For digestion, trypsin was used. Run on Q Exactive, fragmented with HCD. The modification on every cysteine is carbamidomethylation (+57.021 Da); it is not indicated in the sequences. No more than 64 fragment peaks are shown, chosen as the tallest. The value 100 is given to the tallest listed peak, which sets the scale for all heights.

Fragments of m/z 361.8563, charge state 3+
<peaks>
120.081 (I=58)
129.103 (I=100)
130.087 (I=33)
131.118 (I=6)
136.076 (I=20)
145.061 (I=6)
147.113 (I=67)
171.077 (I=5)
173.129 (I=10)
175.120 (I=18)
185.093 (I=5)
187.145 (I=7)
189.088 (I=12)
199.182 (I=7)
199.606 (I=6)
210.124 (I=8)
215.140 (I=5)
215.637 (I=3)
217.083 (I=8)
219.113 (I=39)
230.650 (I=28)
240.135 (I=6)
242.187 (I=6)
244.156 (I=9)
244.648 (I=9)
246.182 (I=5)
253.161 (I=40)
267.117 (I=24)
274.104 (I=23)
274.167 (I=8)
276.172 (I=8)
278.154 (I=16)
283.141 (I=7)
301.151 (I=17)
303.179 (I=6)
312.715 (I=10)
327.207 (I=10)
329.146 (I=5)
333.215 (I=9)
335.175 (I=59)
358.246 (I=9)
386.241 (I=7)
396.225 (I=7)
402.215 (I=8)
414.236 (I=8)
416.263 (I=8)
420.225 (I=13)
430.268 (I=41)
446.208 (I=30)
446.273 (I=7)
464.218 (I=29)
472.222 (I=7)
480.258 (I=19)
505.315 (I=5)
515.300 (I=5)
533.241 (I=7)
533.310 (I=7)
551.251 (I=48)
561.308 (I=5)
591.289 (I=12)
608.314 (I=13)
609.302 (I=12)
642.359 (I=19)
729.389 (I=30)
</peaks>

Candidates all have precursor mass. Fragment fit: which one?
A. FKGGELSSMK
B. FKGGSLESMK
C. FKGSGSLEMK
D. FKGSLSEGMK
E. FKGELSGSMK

Best fit: D
In terms of matched b and y ions, the counts are 3 for A, 3 for B, 4 for C, 8 for D and 3 for E.

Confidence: 99%
Peaks accounted for:
- 120.081: imm(F)
- 129.103: y1-18
- 130.087: y1-17
- 147.113: y1
- 274.104: SEG internal
- 276.172: b2
- 278.154: y2
- 335.175: y3
- 386.241: KGSL internal
- 402.215: b4-18
- 420.225: b4
- 446.208: y4-18
- 464.218: y4
- 505.315: a5
- 515.300: b5-18
- 533.241: y5-18
- 533.310: b5
- 551.251: y5